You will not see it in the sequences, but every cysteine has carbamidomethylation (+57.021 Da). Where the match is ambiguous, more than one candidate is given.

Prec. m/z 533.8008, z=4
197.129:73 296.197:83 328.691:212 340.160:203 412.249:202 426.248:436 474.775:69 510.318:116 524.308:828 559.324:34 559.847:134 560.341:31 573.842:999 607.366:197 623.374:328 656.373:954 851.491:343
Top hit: RLLSHPFPVVVACPGNAVAK (prob. 90%)
Mods: only the fixed ones; Formula: C97H158N28O24S; Theoretical neutral mass: 2131.1724 Da; Intensity explained: 91%; Bond coverage: 8 of 19; Species: Pseudomonas putida; Measured neutral mass: 2131.174 Da; Order not shown by the fragments: R1-H5, P6-F7, A12-C13, G15-K20
Annotation:
y6: 559.324
y7: 656.373
y7(2+): 328.691
b5: 607.366
b7: 851.491
b7(2+): 426.248
b8(2+): 474.775
b9(2+): 524.308
b10(2+): 573.842
b11(2+): 623.374
internal PV: 197.129
internal PVV: 296.197
internal PGNA: 340.160

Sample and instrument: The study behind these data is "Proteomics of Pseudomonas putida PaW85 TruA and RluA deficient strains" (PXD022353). Sample organism: Pseudomonas putida KT2440. The sample: strain: PaW85 (KT2440 isogenic); material: whole cells; genotype: rluA deletion; medium: M9 glucose + casamino acids; time: mid-log phase. Protease for the digest: trypsin. The peptides were measured on LTQ Orbitrap XL.